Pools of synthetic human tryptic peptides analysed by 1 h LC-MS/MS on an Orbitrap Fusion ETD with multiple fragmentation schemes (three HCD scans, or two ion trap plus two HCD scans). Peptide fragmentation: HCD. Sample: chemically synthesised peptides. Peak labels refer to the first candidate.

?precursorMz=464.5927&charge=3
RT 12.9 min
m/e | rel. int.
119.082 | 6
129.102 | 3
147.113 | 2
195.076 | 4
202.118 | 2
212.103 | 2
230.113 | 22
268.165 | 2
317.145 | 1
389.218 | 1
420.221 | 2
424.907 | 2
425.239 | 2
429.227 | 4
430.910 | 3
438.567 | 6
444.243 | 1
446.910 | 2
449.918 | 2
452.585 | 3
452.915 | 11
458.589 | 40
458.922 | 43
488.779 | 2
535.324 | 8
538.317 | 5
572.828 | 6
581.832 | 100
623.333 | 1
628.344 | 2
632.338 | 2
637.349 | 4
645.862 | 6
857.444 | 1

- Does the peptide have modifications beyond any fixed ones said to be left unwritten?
  No reportable modification.

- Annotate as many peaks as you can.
  147.11 y1 +K; 535.32 y4 +PYK; 268.17 y4^2; 488.78 y8^2; 538.32 y9^2 +V; 581.83 y10^2 +S; 645.86 y11^2 +Q; 430.91 y11^3; 230.11 b2 +TQ; 317.15 b3 +S; 857.44 b8; 429.23 b8^2; 623.33 b11^2 +PYK; 129.10 y1-H2O; 572.83 y10-H2O^2; 637.35 y11-NH3^2; 212.10 b2-H2O; 420.22 b8-H2O^2; 202.12 a2; 458.59 precursor-H2O^3; 458.92 precursor-NH3^3; 389.22 int PYK

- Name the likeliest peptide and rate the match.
  - TQSVRSPTPYKK (0.99)